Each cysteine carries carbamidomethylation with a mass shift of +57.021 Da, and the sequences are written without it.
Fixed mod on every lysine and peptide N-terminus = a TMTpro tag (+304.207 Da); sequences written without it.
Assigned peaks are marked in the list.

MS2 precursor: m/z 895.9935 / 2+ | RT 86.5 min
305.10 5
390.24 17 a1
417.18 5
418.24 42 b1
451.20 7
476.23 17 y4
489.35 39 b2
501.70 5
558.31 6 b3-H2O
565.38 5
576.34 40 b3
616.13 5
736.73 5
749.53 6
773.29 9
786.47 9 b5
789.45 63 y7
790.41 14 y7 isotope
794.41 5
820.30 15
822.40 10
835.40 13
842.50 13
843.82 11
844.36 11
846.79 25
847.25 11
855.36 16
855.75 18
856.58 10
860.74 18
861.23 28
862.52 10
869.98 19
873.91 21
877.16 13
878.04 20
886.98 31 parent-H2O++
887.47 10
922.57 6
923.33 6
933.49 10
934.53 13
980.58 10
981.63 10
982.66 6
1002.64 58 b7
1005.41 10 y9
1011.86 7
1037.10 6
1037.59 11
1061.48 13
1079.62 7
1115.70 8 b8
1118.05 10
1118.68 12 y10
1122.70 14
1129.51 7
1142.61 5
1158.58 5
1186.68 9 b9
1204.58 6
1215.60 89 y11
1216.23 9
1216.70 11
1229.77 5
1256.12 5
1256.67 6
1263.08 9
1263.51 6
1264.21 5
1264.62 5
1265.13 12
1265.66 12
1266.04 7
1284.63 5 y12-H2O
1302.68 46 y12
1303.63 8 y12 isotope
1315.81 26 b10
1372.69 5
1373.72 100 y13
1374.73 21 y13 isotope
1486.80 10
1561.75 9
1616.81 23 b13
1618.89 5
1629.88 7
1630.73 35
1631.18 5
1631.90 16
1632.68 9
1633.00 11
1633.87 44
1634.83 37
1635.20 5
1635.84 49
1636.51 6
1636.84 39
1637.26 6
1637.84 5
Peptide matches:
  LASPLTDLAETAER, probability 0.99
Error: -1.2 ppm
Intensity explained: 44%
Backbone bonds with an ion: 10 of 13
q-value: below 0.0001
Neutral mass: 1789.972 Da

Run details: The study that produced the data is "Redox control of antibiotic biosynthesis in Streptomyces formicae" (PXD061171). The origin of the sample is Streptomyces formicae. Experimental condition: material: whole-cell biomass; medium: SFM agar; time: 5 days growth. Peptides were produced with trypsin as the protease. Instrument: Orbitrap Eclipse; fragmentation: CID. Fragment m/z values are accurate only to about 0.5.